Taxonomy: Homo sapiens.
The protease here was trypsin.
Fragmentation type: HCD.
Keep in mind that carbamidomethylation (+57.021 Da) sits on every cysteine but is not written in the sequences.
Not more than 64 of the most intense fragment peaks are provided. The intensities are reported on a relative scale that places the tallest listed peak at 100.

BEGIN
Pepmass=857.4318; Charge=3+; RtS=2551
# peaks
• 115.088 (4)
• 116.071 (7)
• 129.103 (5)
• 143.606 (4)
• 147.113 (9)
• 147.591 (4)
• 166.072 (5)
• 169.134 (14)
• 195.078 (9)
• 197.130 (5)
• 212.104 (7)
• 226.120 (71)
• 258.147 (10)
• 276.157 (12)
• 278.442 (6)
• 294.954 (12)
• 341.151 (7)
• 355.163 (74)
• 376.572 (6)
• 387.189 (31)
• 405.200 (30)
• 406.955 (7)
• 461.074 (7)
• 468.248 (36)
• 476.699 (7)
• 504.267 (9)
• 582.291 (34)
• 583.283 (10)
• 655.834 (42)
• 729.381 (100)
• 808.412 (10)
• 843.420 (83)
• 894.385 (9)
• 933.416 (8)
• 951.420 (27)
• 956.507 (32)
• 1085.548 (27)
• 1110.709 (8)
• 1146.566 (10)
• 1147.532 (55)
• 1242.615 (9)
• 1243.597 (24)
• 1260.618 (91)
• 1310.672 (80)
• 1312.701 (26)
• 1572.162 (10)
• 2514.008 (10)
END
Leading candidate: NPQ[Deamidated]PPEETGPVLPQEINPQVEEK (tentative, 60%) or N[Deamidated]PQPPEETGPVLPQEINPQVEEK (tentative, 40%)
Same sequence; the site is what is uncertain.
From protein: Sterile alpha motif domain-containing protein 15 (SAMD15, Q9P1V8); Position in protein: 372-394; Protein's organism: Homo sapiens; Observed mass: 2569.274 Da
Peaks accounted for under the best match:
* 147.113 = y1
* 276.157 = y2
* 405.200 = y3
* 504.267 = y4
* 729.381 = y6
* 843.420 = y7
* 956.507 = y8
* 1085.548 = y9
* 1310.672 = y11
* 655.834 = y11^2+
* 212.104 = b2
* 341.151 = b3
* 894.385 = b8
* 951.420 = b9
* 1147.532 = b11
* 1260.618 = b12
* 129.103 = y1-H2O
* 258.147 = y2-H2O
* 387.189 = y3-H2O
* 195.078 = b2-NH3
* 1242.615 = b12-H2O
* 1243.597 = b12-NH3
* 169.134 = internal-PV-CO
* 197.130 = internal-PV
* 226.120 = internal-PQ
* 355.163 = internal-PQE
* 468.248 = internal-LPQE
* 582.291 = internal-PQEIN